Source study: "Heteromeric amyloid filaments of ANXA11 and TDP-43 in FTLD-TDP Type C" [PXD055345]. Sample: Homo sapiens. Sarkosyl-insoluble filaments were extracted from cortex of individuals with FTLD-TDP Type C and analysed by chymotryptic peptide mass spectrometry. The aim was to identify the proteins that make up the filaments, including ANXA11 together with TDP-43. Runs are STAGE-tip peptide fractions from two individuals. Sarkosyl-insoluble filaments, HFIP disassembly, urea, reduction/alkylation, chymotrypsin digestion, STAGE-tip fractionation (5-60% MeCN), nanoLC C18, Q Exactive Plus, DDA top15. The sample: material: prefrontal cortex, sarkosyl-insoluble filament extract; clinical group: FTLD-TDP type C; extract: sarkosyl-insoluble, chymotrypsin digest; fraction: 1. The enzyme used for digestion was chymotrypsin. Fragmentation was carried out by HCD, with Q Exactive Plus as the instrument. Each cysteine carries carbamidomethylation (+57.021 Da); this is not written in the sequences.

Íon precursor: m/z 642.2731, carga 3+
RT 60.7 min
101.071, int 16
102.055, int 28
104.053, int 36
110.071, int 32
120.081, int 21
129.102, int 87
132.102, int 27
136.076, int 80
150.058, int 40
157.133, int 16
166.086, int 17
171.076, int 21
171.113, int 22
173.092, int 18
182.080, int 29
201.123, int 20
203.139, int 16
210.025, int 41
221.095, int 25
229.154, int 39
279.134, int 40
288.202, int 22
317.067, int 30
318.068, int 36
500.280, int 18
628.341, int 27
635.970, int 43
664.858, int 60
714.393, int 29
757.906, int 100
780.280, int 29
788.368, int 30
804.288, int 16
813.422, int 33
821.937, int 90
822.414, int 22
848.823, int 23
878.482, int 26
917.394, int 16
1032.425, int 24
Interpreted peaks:
101.071 imm(Q)
102.055 imm(E)
104.053 imm(M)
132.102 y1
229.154 y2
500.280 y4
628.341 y5
780.280 b6
788.368 y6
848.823 b13^2
917.394 y7
1032.425 y8
Peptide candidates:
1. MKNCMDIDECQRDPL	98%
Mods: only the fixed ones | Theoretical neutral mass: 1923.7947 Da | Share of listed intensity explained: 23% | Bonds covered: 8 of 14 | From protein: Fibrillin-1 (FBN1, P35555) | Location: 1108-1122 | Protein's organism: Homo sapiens | Observed mass: 1923.797 Da